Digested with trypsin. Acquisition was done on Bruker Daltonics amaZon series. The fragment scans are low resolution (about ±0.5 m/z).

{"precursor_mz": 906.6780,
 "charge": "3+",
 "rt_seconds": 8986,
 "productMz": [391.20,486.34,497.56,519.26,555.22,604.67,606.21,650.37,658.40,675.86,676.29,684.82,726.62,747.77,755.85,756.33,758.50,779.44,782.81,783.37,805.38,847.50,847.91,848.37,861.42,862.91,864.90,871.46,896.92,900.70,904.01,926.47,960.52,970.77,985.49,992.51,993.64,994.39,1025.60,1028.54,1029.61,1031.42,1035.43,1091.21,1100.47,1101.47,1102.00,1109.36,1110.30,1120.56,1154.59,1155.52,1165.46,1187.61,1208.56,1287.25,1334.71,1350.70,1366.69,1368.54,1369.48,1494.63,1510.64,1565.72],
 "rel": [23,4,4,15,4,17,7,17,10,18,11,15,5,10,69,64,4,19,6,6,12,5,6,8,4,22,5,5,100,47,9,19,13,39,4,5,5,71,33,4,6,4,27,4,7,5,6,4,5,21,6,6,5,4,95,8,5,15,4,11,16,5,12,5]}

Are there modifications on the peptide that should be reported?
Yes. To be listed: carbamidomethylation on C1, carbamidomethylation on C4, carbamidomethylation on C7 and carbamidomethylation on C11.

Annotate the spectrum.
* 391.20 = y(3)
* 519.26 = y(4)
* 650.37 = y(5)
* 779.44 = y(6)
* 926.47 = y(7)
* 1025.60 = y(8)
* 1154.59 = y(9)
* 1350.70 = y(11)
* 1510.64 = y(12)
* 755.85 = y(12)²⁺
* 805.38 = y(13)²⁺
* 862.91 = y(14)²⁺
* 992.51 = y(16)²⁺
* 606.21 = b(5)
* 994.39 = b(8)
* 1109.36 = b(9)
* 1208.56 = b(10)
* 1368.54 = b(11)
* 684.82 = b(11)²⁺
* 782.81 = b(13)²⁺
* 847.50 = b(14)²⁺
* 896.92 = b(15)²⁺
* 970.77 = b(16)²⁺
* 1100.47 = b(18)²⁺
* 675.86 = y(11)²⁺ or b(11)-H2O²⁺
* 900.70 = precursor-H2O³⁺

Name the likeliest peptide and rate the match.
C[+57.0215]VGC[+57.0215]EEC[+57.0215]VDVC[+57.0215]PVEVFEMQDEK
Estimated probability: 99%

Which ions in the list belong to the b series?
b5, b8, b9, b10, b11, b13, b14, b15, b16 and b18.

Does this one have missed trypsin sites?
None were missed.